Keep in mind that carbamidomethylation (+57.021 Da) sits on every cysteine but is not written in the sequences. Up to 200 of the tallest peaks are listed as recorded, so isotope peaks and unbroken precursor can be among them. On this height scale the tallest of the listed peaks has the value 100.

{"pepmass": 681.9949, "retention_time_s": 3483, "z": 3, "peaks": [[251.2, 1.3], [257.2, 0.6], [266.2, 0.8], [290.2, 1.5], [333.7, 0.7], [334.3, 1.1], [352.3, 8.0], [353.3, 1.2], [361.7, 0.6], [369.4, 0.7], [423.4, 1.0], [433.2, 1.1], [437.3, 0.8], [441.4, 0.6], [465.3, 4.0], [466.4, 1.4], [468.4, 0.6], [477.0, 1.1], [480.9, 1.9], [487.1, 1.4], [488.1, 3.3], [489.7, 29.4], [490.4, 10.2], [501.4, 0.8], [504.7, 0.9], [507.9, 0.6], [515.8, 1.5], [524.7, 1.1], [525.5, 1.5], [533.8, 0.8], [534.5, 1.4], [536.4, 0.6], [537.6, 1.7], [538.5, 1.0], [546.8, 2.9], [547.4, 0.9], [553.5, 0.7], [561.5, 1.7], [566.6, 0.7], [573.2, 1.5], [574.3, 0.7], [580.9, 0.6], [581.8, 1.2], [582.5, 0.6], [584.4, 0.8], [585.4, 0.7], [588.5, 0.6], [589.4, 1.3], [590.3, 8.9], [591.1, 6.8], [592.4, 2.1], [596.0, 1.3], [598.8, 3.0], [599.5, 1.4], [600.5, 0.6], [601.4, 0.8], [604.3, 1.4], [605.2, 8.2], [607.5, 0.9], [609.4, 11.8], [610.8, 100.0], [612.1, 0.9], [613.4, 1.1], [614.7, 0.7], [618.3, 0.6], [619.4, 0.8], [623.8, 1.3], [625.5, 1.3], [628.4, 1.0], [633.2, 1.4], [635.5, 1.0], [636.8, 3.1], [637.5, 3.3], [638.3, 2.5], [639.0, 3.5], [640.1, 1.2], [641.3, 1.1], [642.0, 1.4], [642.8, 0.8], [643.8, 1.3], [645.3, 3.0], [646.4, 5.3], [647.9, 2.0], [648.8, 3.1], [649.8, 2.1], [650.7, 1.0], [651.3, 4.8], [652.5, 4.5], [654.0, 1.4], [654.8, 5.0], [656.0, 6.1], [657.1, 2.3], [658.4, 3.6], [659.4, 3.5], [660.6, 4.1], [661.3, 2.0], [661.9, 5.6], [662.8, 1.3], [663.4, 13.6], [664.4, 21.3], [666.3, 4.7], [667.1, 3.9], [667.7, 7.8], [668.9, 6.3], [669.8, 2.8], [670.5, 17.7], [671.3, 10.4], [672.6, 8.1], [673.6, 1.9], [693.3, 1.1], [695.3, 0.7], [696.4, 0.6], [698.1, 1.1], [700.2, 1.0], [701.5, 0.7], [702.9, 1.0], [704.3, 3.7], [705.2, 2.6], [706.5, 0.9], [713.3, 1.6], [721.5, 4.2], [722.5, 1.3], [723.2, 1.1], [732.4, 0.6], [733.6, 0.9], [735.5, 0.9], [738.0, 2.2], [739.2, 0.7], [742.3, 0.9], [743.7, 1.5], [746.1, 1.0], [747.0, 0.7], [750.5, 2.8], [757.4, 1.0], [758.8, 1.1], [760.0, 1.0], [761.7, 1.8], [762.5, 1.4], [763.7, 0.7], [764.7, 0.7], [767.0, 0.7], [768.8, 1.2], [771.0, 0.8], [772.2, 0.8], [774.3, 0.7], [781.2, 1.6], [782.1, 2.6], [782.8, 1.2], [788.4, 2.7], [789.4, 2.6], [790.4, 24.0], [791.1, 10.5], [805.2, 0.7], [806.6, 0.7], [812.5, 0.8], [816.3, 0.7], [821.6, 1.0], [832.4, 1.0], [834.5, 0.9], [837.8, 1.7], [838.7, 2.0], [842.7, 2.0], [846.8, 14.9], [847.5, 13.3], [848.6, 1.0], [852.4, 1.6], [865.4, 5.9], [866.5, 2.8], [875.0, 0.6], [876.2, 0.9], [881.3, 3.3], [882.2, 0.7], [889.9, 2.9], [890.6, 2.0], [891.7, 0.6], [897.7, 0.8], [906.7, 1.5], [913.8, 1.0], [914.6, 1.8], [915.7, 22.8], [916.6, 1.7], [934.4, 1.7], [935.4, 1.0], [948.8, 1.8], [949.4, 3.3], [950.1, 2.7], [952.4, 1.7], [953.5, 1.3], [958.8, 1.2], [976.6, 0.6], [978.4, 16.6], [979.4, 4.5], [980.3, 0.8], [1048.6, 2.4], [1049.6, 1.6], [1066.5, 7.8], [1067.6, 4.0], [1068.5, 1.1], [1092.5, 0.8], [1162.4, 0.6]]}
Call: TIHIGDIDSNPCCGTHLK[+6.0201] 99%
Mods: a heavy SILAC label on K18
Monoisotopic mass: 2042.9609 Da
Precursor mass error: +1.0 ppm
Bond coverage: 10 of 17
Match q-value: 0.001
Organism: Saccharomyces cerevisiae
Precursor neutral mass: 2042.963 Da
Stretches of unproven order: T1-I2, G5-D6, P11-C12, C13-H16, L17-K18
Identified fragments: 352.3 [b3], 353.3 [b3 isotope], 465.3 [b4], 466.4 [b4 isotope], 489.7 [y8^2], 546.8 [y9^2], 590.3 [y10^2], 609.4 [a6], 610.8 [y16^3], 637.5 [b6], 647.9 [y11^2], 721.5 [y6], 722.5 [y6 isotope], 750.5 [b7], 790.4 [y14^2], 846.8 [y15^2], 865.4 [b8], 866.5 [b8 isotope], 889.9 [b16^2], 915.7 [y16^2], 978.4 [y8], 979.4 [y8 isotope], 1066.5 [b10], 1067.6 [b10 isotope]

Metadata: The specimen is from Saccharomyces cerevisiae. Proteins were digested with trypsin. The peptides were measured on LTQ Orbitrap. Fragment tolerance: 0.5 m/z.